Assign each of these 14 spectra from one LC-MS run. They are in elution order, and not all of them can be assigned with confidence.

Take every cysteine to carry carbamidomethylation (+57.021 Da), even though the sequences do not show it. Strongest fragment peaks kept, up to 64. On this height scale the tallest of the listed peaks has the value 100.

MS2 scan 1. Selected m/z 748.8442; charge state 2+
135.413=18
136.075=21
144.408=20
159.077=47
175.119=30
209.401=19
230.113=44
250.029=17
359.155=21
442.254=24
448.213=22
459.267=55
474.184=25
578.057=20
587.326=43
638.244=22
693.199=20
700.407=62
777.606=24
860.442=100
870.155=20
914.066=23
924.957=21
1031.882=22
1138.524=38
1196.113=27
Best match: TGAEDYCIQGQVR 99%
Theoretical neutral mass: 1495.6725 Da; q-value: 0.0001; Protein match: Monoacylglycerol lipase ABHD6a (ABHD6a, A0A023I9D3); Observed mass: 1495.674 Da; Residues the ladder does not order: T1-G2, G10-V12
Matched peaks:
135.413=18 unknown
136.075=21 imm. Y
144.408=20 unknown
159.077=47 b2
175.119=30 y1
209.401=19 unknown
230.113=44 b3
250.029=17 unknown
359.155=21 b4
442.254=24 unknown
448.213=22 unknown
459.267=55 y4
474.184=25 b5
578.057=20 unknown
587.326=43 y5
638.244=22 unknown
693.199=20 unknown
700.407=62 y6
777.606=24 unknown
860.442=100 y7
870.155=20 unknown
914.066=23 unknown
924.957=21 unknown
1031.882=22 unknown
1138.524=38 y9
1196.113=27 unknown

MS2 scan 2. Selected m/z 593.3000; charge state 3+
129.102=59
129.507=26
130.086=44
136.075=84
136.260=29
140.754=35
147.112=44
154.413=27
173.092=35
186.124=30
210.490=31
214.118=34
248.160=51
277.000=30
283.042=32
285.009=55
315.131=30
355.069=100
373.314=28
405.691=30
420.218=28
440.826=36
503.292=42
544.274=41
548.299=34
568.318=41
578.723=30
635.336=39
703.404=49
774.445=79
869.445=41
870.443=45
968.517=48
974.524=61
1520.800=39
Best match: RSPLNATEVHESFYK 90%
Theoretical neutral mass: 1776.8795 Da; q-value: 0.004; Protein match: Acyl-coenzyme A oxidase (ACOX1, A0A671YH45); Observed mass: 1776.878 Da; Residues the ladder does not order: R1-N5, A6-E8, H10-E11, S12-Y14
Matched peaks:
129.102=59 y1-H2O
129.507=26 unknown
130.086=44 y1-NH3
136.075=84 imm. Y
136.260=29 unknown
140.754=35 unknown
147.112=44 y1
154.413=27 unknown
173.092=35 unknown
186.124=30 unknown
210.490=31 unknown
214.118=34 unknown
248.160=51 unknown
277.000=30 unknown
283.042=32 unknown
285.009=55 unknown
315.131=30 unknown
355.069=100 unknown
373.314=28 unknown
405.691=30 y6^2+
420.218=28 unknown
440.826=36 unknown
503.292=42 unknown
544.274=41 y4
548.299=34 unknown
568.318=41 b5
578.723=30 unknown
635.336=39 unknown
703.404=49 unknown
774.445=79 unknown
869.445=41 b8
870.443=45 b8 isotope
968.517=48 b9
974.524=61 unknown
1520.800=39 unknown

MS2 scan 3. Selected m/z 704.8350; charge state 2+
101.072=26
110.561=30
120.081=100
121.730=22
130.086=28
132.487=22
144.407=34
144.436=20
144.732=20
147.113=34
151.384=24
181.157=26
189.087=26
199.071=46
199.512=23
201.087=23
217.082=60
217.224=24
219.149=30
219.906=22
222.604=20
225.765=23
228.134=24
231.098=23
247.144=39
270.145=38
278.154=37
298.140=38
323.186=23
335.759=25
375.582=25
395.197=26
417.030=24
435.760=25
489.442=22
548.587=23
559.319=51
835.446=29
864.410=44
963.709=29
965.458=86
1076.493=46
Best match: DTVQTTEDQIMK 90%
Theoretical neutral mass: 1407.6552 Da; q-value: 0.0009; Protein match: Vinculin (VCL, A0A671YIS2); Observed mass: 1407.655 Da; Residues the ladder does not order: D1-T2, V3-Q4, T6-I10
Matched peaks:
101.072=26 imm. Q
110.561=30 unknown
120.081=100 unknown
121.730=22 unknown
130.086=28 y1-NH3
132.487=22 unknown
144.407=34 unknown
144.436=20 unknown
144.732=20 unknown
147.113=34 y1
151.384=24 unknown
181.157=26 unknown
189.087=26 a2
199.071=46 b2-H2O
199.512=23 unknown
201.087=23 unknown
217.082=60 b2
217.224=24 unknown
219.149=30 unknown
219.906=22 unknown
222.604=20 unknown
225.765=23 unknown
228.134=24 unknown
231.098=23 unknown
247.144=39 unknown
270.145=38 unknown
278.154=37 y2
298.140=38 b3-H2O
323.186=23 unknown
335.759=25 unknown
375.582=25 unknown
395.197=26 unknown
417.030=24 unknown
435.760=25 unknown
489.442=22 unknown
548.587=23 unknown
559.319=51 unknown
835.446=29 unknown
864.410=44 y7
963.709=29 unknown
965.458=86 y8
1076.493=46 y9-NH3

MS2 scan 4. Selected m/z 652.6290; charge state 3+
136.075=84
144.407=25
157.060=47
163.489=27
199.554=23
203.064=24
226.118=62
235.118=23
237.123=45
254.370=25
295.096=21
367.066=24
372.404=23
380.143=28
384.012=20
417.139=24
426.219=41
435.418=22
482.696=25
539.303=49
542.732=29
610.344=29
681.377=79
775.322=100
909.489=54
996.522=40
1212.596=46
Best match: SDGGYTYDTSDLAALHNR 90%
Theoretical neutral mass: 1954.8657 Da; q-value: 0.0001; Protein match: Arginine--tRNA ligase, cytoplasmic (RARS1, A0A671U902); Observed mass: 1954.865 Da; Residues the ladder does not order: S1-D2, G3-Y7, D8-T9, D11-L12, H16-R18
Matched peaks:
136.075=84 imm. Y
144.407=25 unknown
157.060=47 unknown
163.489=27 unknown
199.554=23 unknown
203.064=24 b2
226.118=62 unknown
235.118=23 unknown
237.123=45 unknown
254.370=25 unknown
295.096=21 unknown
367.066=24 unknown
372.404=23 unknown
380.143=28 int(TYD)
384.012=20 unknown
417.139=24 unknown
426.219=41 y3
435.418=22 unknown
482.696=25 unknown
539.303=49 y4
542.732=29 unknown
610.344=29 y5
681.377=79 y6
775.322=100 unknown
909.489=54 y8
996.522=40 y9
1212.596=46 y11

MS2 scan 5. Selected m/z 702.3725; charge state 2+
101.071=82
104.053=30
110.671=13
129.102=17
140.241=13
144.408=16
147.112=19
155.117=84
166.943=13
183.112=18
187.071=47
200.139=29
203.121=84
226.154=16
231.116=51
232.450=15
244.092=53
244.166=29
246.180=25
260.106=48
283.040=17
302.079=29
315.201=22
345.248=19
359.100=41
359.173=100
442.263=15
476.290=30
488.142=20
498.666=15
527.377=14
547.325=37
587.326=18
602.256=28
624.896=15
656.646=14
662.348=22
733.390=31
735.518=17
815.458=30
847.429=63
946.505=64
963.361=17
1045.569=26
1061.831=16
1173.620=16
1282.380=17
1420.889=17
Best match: VMQVVNADAMVVK 99%
Theoretical neutral mass: 1402.7312 Da; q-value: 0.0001; Protein match: Staphylococcal nuclease domain-containing protein (SND1, A0A671Z3A8); Observed mass: 1402.730 Da; Residues the ladder does not order: V1-M2
Matched peaks:
101.071=82 imm. Q
104.053=30 imm. M
110.671=13 unknown
129.102=17 y1-H2O
140.241=13 unknown
144.408=16 unknown
147.112=19 y1
155.117=84 unknown
166.943=13 unknown
183.112=18 unknown
187.071=47 int(AD)
200.139=29 unknown
203.121=84 a2
226.154=16 unknown
231.116=51 b2
232.450=15 unknown
244.092=53 unknown
244.166=29 unknown
246.180=25 y2
260.106=48 int(MQ)
283.040=17 unknown
302.079=29 unknown
315.201=22 unknown
345.248=19 y3
359.100=41 unknown
359.173=100 b3
442.263=15 unknown
476.290=30 y4
488.142=20 unknown
498.666=15 unknown
527.377=14 unknown
547.325=37 y5
587.326=18 unknown
602.256=28 unknown
624.896=15 unknown
656.646=14 unknown
662.348=22 y6
733.390=31 y7
735.518=17 unknown
815.458=30 unknown
847.429=63 y8
946.505=64 y9
963.361=17 unknown
1045.569=26 y10
1061.831=16 unknown
1173.620=16 y11
1282.380=17 unknown
1420.889=17 unknown

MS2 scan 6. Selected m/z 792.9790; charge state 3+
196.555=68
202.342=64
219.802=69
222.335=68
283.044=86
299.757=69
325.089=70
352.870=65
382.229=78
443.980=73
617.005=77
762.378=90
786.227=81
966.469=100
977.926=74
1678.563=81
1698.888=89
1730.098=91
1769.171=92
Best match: AGCECLNESDDCGFDNCLIK 60%
Observed mass: 2375.915 Da
Matched peaks:
196.555=68 unknown
202.342=64 unknown
219.802=69 unknown
222.335=68 unknown
283.044=86 unknown
299.757=69 unknown
325.089=70 unknown
352.870=65 unknown
382.229=78 unknown
443.980=73 unknown
617.005=77 unknown
762.378=90 y6
786.227=81 unknown
966.469=100 y8
977.926=74 unknown
1678.563=81 unknown
1698.888=89 unknown
1730.098=91 unknown
1769.171=92 unknown

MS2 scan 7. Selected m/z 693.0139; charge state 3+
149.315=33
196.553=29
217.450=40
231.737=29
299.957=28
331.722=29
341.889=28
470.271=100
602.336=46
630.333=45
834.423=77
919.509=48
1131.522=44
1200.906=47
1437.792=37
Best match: RYPNVFGIGDCTNLPTPR 60%
Observed mass: 2076.020 Da
Matched peaks:
149.315=33 unknown
196.553=29 unknown
217.450=40 unknown
231.737=29 unknown
299.957=28 unknown
331.722=29 unknown
341.889=28 unknown
470.271=100 y4
602.336=46 a5
630.333=45 b5
834.423=77 b7
919.509=48 unknown
1131.522=44 unknown
1200.906=47 unknown
1437.792=37 unknown

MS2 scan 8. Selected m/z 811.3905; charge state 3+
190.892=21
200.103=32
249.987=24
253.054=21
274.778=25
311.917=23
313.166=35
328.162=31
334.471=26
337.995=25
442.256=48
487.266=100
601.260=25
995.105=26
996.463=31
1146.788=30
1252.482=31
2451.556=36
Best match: AGAQIIGVNCHFDPM(+15.99)TCVQAVK 60%
Observed mass: 2431.150 Da
Matched peaks:
190.892=21 unknown
200.103=32 b3
249.987=24 unknown
253.054=21 unknown
274.778=25 unknown
311.917=23 unknown
313.166=35 unknown
328.162=31 b4
334.471=26 unknown
337.995=25 unknown
442.256=48 unknown
487.266=100 unknown
601.260=25 unknown
995.105=26 unknown
996.463=31 y17^2+
1146.788=30 unknown
1252.482=31 unknown
2451.556=36 unknown

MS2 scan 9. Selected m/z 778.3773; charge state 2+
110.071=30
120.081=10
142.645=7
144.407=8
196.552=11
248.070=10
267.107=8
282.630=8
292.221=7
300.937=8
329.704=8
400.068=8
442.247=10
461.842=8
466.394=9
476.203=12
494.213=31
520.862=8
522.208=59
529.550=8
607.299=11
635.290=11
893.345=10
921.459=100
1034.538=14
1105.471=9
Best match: (-17.03)-QWSHLPVCTAAFR 60%
Observed mass: 1554.740 Da
Matched peaks:
110.071=30 imm. H
120.081=10 imm. F
142.645=7 unknown
144.407=8 unknown
196.552=11 unknown
248.070=10 unknown
267.107=8 unknown
282.630=8 unknown
292.221=7 unknown
300.937=8 unknown
329.704=8 unknown
400.068=8 unknown
442.247=10 unknown
461.842=8 unknown
466.394=9 unknown
476.203=12 unknown
494.213=31 a4
520.862=8 unknown
522.208=59 b4
529.550=8 unknown
607.299=11 a5
635.290=11 b5
893.345=10 unknown
921.459=100 y8
1034.538=14 y9
1105.471=9 unknown

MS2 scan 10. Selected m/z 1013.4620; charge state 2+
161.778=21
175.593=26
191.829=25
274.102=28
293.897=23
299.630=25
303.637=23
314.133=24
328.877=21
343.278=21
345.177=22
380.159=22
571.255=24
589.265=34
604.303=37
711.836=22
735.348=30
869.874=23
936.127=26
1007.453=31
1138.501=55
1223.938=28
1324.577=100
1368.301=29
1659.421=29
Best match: LASDAMIWMNSAMNQQSK 90%
Theoretical neutral mass: 2024.9118 Da; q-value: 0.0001; Protein match: Heat shock protein 4b (HSPA4, A0A671WZR4); Observed mass: 2024.909 Da; Residues the ladder does not order: L1-M6, N10-A12, N14-K18
Matched peaks:
161.778=21 unknown
175.593=26 unknown
191.829=25 unknown
274.102=28 int(ASD)
293.897=23 unknown
299.630=25 unknown
303.637=23 unknown
314.133=24 unknown
328.877=21 unknown
343.278=21 unknown
345.177=22 y3-NH3
380.159=22 unknown
571.255=24 b6-H2O
589.265=34 b6
604.303=37 y5
711.836=22 unknown
735.348=30 y6
869.874=23 unknown
936.127=26 unknown
1007.453=31 y9
1138.501=55 y10
1223.938=28 unknown
1324.577=100 y11
1368.301=29 unknown
1659.421=29 unknown

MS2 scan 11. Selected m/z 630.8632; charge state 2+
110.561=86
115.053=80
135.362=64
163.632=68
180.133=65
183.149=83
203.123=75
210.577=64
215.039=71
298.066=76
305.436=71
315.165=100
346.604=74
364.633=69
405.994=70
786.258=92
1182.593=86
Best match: SLNCRLKTLR 60%
Observed mass: 1259.712 Da
Matched peaks:
110.561=86 unknown
115.053=80 unknown
135.362=64 unknown
163.632=68 unknown
180.133=65 unknown
183.149=83 unknown
203.123=75 unknown
210.577=64 unknown
215.039=71 unknown
298.066=76 unknown
305.436=71 unknown
315.165=100 b3
346.604=74 unknown
364.633=69 unknown
405.994=70 unknown
786.258=92 unknown
1182.593=86 unknown

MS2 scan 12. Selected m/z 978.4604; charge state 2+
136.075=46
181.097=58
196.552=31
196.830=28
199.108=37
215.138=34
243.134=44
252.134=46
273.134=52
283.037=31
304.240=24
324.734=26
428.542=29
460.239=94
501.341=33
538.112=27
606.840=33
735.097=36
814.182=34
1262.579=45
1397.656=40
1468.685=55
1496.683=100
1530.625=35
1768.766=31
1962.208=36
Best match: ENEFDRLVMQYAPTATA 60%
Observed mass: 1954.906 Da
Matched peaks:
136.075=46 imm. Y
181.097=58 unknown
196.552=31 unknown
196.830=28 unknown
199.108=37 unknown
215.138=34 unknown
243.134=44 unknown
252.134=46 unknown
273.134=52 unknown
283.037=31 unknown
304.240=24 unknown
324.734=26 unknown
428.542=29 unknown
460.239=94 y5
501.341=33 unknown
538.112=27 unknown
606.840=33 unknown
735.097=36 unknown
814.182=34 unknown
1262.579=45 b10
1397.656=40 unknown
1468.685=55 a12
1496.683=100 b12
1530.625=35 unknown
1768.766=31 unknown
1962.208=36 unknown

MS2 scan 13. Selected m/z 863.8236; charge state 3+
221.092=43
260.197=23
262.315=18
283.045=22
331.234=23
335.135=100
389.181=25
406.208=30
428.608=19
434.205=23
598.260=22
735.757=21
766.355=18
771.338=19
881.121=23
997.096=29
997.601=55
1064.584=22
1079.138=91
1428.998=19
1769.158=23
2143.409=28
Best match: YGNVYSIFIGPRPAVVINGLQALK 90%
Theoretical neutral mass: 2588.4479 Da; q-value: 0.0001; Protein match: Cytochrome P450, family 2, subfamily X, polypeptide 9 (LOC115586055, A0A671VMC7); Observed mass: 2588.449 Da; Residues the ladder does not order: Y1-G2, S6-Q21, L23-K24
Matched peaks:
221.092=43 b2
260.197=23 y2
262.315=18 unknown
283.045=22 unknown
331.234=23 y3
335.135=100 b3
389.181=25 unknown
406.208=30 a4
428.608=19 unknown
434.205=23 b4
598.260=22 unknown
735.757=21 unknown
766.355=18 unknown
771.338=19 unknown
881.121=23 unknown
997.096=29 y19^2+
997.601=55 y19^2+ isotope
1064.584=22 unknown
1079.138=91 unknown
1428.998=19 unknown
1769.158=23 unknown
2143.409=28 unknown

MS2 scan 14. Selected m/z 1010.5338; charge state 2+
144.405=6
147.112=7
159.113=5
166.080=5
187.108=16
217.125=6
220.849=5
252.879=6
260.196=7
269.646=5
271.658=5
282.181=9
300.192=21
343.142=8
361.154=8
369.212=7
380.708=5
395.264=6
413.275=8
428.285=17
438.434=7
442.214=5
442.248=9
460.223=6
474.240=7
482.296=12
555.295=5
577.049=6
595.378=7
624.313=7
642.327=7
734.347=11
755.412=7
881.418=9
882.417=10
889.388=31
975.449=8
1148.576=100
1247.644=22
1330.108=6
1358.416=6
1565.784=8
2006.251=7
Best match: SVILCSLVPGIFCAGADLK 99%
Theoretical neutral mass: 2019.0533 Da; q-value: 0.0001; Protein match: AU RNA binding protein/enoyl-CoA hydratase (AUH, A0A671Y2S1); Observed mass: 2019.053 Da; Residues the ladder does not order: S1-V2, C5-L7, P9-I11, C13-D17
Matched peaks:
144.405=6 unknown
147.112=7 y1
159.113=5 a2
166.080=5 unknown
187.108=16 b2
217.125=6 unknown
220.849=5 unknown
252.879=6 unknown
260.196=7 y2
269.646=5 unknown
271.658=5 unknown
282.181=9 b3-H2O
300.192=21 b3
343.142=8 int(LCS-H2O)
361.154=8 int(LCS)
369.212=7 unknown
380.708=5 unknown
395.264=6 b4-H2O
413.275=8 b4
428.285=17 unknown
438.434=7 unknown
442.214=5 unknown
442.248=9 unknown
460.223=6 int(CSLV)
474.240=7 int(ILCS)
482.296=12 unknown
555.295=5 b5-H2O
577.049=6 unknown
595.378=7 unknown
624.313=7 unknown
642.327=7 b6-H2O
734.347=11 y7
755.412=7 b7-H2O
881.418=9 y8
882.417=10 y8 isotope
889.388=31 unknown
975.449=8 unknown
1148.576=100 y11
1247.644=22 y12
1330.108=6 unknown
1358.416=6 unknown
1565.784=8 unknown
2006.251=7 unknown

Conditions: organism=Sparus aurata. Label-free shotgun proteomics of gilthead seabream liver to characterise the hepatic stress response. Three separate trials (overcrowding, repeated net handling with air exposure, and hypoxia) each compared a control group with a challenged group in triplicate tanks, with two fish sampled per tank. The sample: material: liver; trial: net handling; time: 45 days. Digestion of the proteins employed trypsin. MS/MS acquired on Q Exactive.